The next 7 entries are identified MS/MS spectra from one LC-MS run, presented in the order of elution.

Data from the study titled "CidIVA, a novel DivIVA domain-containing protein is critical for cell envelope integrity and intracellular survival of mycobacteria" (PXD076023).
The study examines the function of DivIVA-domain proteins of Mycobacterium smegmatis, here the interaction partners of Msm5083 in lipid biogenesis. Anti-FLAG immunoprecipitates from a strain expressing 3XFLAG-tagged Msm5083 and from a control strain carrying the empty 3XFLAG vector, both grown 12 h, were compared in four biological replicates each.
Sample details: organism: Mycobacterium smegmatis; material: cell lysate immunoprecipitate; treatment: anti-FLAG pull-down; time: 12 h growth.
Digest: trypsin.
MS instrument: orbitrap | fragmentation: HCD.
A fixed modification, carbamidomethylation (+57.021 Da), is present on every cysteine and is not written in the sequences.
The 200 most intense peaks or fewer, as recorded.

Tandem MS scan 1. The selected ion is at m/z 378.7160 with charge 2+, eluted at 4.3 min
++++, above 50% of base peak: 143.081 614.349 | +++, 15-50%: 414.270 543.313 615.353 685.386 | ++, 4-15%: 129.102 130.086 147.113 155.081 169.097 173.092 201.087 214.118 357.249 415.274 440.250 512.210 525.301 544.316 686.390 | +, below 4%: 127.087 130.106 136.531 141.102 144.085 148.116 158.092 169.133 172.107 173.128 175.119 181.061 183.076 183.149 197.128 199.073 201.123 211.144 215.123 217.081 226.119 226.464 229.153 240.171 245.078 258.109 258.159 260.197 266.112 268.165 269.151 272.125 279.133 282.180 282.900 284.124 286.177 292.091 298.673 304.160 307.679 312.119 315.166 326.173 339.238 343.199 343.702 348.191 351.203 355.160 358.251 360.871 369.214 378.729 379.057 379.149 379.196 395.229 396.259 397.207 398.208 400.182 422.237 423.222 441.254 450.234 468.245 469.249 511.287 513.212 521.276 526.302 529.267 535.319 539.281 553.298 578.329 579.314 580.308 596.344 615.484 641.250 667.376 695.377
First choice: AAAEGPLK
Certainty: almost certain, 99%
Not ruled out: n/a
Molecular formula: C33H57N9O11 | Theoretical neutral mass: 755.4178 Da | Share of listed intensity explained: 86% | Backbone bonds with an ion: 7 of 7 | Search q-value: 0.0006 | Neutral mass: 755.417 Da
Explained peaks: 147.113 (y1), 260.197 (y2), 357.249 (y3), 414.270 (y4), 543.313 (y5), 614.349 (y6), 307.679 (y6++), 685.386 (y7), 343.199 (y7++), 143.081 (b2), 214.118 (b3), 400.182 (b5), 129.102 (y1-H2O), 130.086 (y1-NH3), 339.238 (y3-H2O), 396.259 (y4-H2O), 525.301 (y5-H2O), 596.344 (y6-H2O), 298.673 (y6-H2O++), 667.376 (y7-H2O), 127.087 (int GP-CO), 155.081 (int GP), 173.092 (int AE-CO), 183.076 (int AE-H2O), 183.149 (int PL-CO), 201.087 (int AE), 211.144 (int PL), 258.109 (int AEG), 266.112 (int EGP-H2O), 268.165 (int GPL), 272.125 (int AAE), 284.124 (int EGP), 355.160 (int AEGP), 397.207 (int EGPL), 130.106 (y1-H2O isotope), 144.085 (b2 isotope), 148.116 (y1 isotope), 215.123 (b3 isotope), 343.702 (y7++ isotope), 358.251 (y3 isotope), 398.208 (int EGPL isotope), 415.274 (y4 isotope), 526.302 (y5-H2O isotope), 544.316 (y5 isotope), 615.353 (y6 isotope), 686.390 (y7 isotope)

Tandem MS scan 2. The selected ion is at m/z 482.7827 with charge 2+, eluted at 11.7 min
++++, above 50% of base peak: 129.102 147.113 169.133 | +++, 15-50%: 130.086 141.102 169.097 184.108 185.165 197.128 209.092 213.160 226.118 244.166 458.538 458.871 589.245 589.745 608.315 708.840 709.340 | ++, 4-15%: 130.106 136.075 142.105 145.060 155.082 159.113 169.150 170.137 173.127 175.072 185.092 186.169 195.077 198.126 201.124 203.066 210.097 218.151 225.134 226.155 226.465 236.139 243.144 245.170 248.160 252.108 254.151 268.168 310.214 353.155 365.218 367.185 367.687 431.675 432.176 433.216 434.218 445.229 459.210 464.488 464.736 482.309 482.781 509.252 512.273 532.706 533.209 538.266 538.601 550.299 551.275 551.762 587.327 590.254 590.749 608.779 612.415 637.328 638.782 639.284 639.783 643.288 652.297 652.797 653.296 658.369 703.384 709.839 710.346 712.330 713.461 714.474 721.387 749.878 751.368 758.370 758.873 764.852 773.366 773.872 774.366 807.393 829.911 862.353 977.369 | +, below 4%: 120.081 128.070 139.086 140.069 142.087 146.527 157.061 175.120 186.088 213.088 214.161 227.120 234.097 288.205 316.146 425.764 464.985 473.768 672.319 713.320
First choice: GGHTVGVIPK
Certainty: almost certain, 99%
Not ruled out: n/a
Molecular formula: C43H73N13O12 | Theoretical neutral mass: 963.5502 Da | Share of listed intensity explained: 24% | Backbone bonds with an ion: 7 of 9 | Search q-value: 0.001 | Neutral mass: 963.551 Da
Explained peaks: 147.113 (y1), 244.166 (y2), 612.415 (y6), 713.461 (y7), 425.764 (y8++), 252.108 (b3), 353.155 (b4), 509.252 (b6), 608.315 (b7), 721.387 (b8), 129.102 (y1-H2O), 130.086 (y1-NH3), 226.155 (y2-H2O), 234.097 (b3-H2O), 434.218 (b5-H2O), 703.384 (b8-H2O), 473.768 (parent-H2O++), 482.781 (parent++), 130.106 (y1-H2O isotope), 245.170 (y2 isotope)

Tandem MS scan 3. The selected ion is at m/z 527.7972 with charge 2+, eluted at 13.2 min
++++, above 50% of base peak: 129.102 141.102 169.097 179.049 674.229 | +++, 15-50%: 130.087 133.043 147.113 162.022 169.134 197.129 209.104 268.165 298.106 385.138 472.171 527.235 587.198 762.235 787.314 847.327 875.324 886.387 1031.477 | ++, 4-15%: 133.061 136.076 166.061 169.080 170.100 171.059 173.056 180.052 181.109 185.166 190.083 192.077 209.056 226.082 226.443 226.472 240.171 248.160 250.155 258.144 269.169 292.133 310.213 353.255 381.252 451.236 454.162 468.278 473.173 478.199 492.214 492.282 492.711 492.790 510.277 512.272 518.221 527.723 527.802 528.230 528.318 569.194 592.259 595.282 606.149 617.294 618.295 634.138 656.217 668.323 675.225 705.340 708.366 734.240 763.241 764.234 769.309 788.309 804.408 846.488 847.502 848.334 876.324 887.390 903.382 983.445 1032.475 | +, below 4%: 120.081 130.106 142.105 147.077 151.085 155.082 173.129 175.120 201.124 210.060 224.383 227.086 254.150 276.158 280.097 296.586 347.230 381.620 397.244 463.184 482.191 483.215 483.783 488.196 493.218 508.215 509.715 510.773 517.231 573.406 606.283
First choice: AHGTDIIVTK
Certainty: highly likely, 90%
Not ruled out: n/a
Molecular formula: C46H79N13O15 | Theoretical neutral mass: 1053.5819 Da | Share of listed intensity explained: 16% | Backbone bonds with an ion: 7 of 9 | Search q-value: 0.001 | Neutral mass: 1053.580 Da
Explained peaks: 147.113 (y1), 248.160 (y2), 347.230 (y3), 573.406 (y5), 846.488 (y8), 492.282 (y9++), 209.104 (b2), 482.191 (b5), 595.282 (b6), 708.366 (b7), 129.102 (y1-H2O), 130.087 (y1-NH3), 181.109 (a2), 527.802 (parent++), 130.106 (y1-H2O isotope)

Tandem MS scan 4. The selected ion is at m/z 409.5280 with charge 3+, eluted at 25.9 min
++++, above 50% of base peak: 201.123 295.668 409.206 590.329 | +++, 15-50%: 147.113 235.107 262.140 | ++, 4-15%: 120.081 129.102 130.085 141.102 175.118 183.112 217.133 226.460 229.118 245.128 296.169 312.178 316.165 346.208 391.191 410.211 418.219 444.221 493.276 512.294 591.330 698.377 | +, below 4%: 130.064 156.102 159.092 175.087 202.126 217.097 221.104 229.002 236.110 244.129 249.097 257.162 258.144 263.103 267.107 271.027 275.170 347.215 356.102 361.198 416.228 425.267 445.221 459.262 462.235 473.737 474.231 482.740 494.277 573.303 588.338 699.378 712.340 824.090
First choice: DFEHWSIHR
Certainty: highly likely, 90%
Not ruled out: n/a
Molecular formula: C56H75N17O15 | Theoretical neutral mass: 1225.5629 Da | Share of listed intensity explained: 12% | Backbone bonds with an ion: 6 of 8 | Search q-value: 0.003 | Neutral mass: 1225.562 Da
Explained peaks: 175.118 (y1), 312.178 (y2), 512.294 (y4), 698.377 (y5), 418.219 (y6++), 482.740 (y7++), 263.103 (b2), 473.737 (y7-H2O++), 474.231 (y7-NH3++), 235.107 (a2), 120.081 (immonium F), 159.092 (immonium W), 236.110 (a2 isotope), 699.378 (y5 isotope)

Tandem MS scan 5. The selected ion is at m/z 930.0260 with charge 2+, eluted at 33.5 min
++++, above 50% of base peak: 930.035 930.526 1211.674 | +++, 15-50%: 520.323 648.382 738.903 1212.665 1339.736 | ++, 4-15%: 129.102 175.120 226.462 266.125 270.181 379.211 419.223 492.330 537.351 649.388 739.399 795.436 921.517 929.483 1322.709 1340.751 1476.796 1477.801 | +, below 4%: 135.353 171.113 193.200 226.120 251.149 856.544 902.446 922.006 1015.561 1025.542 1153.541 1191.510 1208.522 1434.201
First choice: VAVLHQPVLNQTAEAIR
Certainty: highly likely, 90%
Not ruled out: n/a
Molecular formula: C82H139N25O24 | Theoretical neutral mass: 1858.0425 Da | Share of listed intensity explained: 70% | Backbone bonds with an ion: 7 of 16 | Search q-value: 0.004 | Neutral mass: 1858.037 Da
Explained peaks: 175.120 (y1), 1015.561 (y9), 1211.674 (y11), 1339.736 (y12), 1476.796 (y13), 738.903 (y13++), 795.436 (y14++), 171.113 (b2), 270.181 (b3), 520.323 (b5), 648.382 (b6), 1322.709 (y12-NH3), 492.330 (a5), 921.517 (parent-NH3++), 930.035 (parent++), 226.120 (int QP), 251.149 (int LH), 266.125 (int HQ), 379.211 (int LHQ), 649.388 (b6 isotope), 739.399 (y13++ isotope), 1340.751 (y12 isotope), 1477.801 (y13 isotope)

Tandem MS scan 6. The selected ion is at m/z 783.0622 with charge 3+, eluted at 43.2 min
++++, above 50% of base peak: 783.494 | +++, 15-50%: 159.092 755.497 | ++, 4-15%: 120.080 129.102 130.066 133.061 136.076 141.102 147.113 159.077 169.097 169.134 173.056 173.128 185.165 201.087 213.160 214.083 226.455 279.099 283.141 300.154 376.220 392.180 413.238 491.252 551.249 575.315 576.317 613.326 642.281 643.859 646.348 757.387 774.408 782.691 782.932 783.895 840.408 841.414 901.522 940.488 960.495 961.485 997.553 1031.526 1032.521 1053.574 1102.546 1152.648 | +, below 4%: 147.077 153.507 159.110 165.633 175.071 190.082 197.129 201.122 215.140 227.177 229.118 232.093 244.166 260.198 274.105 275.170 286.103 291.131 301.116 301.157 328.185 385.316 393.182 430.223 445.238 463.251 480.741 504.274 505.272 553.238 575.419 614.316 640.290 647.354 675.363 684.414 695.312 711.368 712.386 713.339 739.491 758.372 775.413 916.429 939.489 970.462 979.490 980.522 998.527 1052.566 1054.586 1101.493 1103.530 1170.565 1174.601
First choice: YDLVIAGGGPSGSAAAWQAAQTGAK
Certainty: almost certain, 99%
Not ruled out: n/a
Molecular formula: C103H159N29O34 | Theoretical neutral mass: 2346.1604 Da | Share of listed intensity explained: 31% | Backbone bonds with an ion: 14 of 24 | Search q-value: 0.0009 | Neutral mass: 2346.165 Da
Explained peaks: 147.113 (y1), 275.170 (y3), 376.220 (y4), 504.274 (y5), 575.315 (y6), 646.348 (y7), 774.408 (y8), 960.495 (y9), 480.741 (y9++), 1031.526 (y10), 1102.546 (y11), 279.099 (b2), 392.180 (b3), 491.252 (b4), 675.363 (b6), 129.102 (y1-H2O), 201.122 (y2-NH3), 757.387 (y8-NH3), 463.251 (a4), 214.083 (int SGS-H2O), 232.093 (int SGS), 328.185 (int DLV), 136.076 (immonium Y), 159.092 (immonium W), 393.182 (b3 isotope), 576.317 (y6 isotope), 647.354 (y7 isotope), 775.413 (y8 isotope), 1032.521 (y10 isotope)
Likely co-fragmented peptide: AEVLVLVEHADGALK (2+, m/z 782.44): 201.087 (b2), 260.198 (y2), 300.154 (b3), 413.238 (b4), 939.489 (y9), 1052.566 (y10)

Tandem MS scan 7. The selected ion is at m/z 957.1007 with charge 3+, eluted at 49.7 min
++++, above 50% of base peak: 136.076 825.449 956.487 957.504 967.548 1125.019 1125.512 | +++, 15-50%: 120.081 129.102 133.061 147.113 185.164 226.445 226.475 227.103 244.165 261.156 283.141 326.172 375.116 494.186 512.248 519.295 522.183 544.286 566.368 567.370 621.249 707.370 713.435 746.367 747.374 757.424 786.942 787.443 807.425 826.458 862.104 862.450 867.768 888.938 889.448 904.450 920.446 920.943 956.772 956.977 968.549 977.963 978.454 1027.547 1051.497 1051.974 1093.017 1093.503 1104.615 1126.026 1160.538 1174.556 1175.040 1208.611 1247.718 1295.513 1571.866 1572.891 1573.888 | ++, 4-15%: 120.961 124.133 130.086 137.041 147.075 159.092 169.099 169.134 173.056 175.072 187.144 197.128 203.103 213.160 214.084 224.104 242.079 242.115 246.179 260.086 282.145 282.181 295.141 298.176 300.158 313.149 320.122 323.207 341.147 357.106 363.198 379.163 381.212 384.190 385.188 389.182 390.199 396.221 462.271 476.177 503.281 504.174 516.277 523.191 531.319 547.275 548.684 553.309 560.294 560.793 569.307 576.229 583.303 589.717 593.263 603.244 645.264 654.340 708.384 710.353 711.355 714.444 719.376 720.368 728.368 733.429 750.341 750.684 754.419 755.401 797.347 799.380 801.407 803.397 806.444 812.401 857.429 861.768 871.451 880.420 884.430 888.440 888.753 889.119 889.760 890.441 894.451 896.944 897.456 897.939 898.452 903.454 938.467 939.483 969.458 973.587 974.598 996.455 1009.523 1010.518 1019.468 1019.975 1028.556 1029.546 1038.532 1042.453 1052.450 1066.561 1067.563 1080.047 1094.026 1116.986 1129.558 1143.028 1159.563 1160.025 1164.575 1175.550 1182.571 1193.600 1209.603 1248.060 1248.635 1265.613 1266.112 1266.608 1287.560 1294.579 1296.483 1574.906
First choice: DGSDFVFM(ox)DSEDFEQHPLPESLVGR
Certainty: highly likely, 90%
Not ruled out: n/a
Molecular formula: C125H181N31O45S | Theoretical neutral mass: 2868.2549 Da | Share of listed intensity explained: 23% | Backbone bonds with an ion: 13 of 24 | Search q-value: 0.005 | Neutral mass: 2868.280 Da
Explained peaks: 531.319 (y5), 757.424 (y7), 967.548 (y9), 1104.615 (y10), 812.401 (y14++), 920.446 (y16++), 977.963 (y17++), 1051.497 (y18++), 1125.019 (y19++), 1174.556 (y20++), 173.056 (b2), 260.086 (b3), 375.116 (b4), 522.183 (b5), 621.249 (b6), 803.397 (y14-H2O++), 969.458 (y17-NH3++), 1042.453 (y18-H2O++), 1093.017 (y19-CH4SO++), 242.079 (b3-H2O), 357.106 (b4-H2O), 504.174 (b5-H2O), 603.244 (b6-H2O), 494.186 (a5), 120.081 (immonium F), 523.191 (b5 isotope), 920.943 (y16++ isotope), 968.549 (y9 isotope), 1125.512 (y19++ isotope)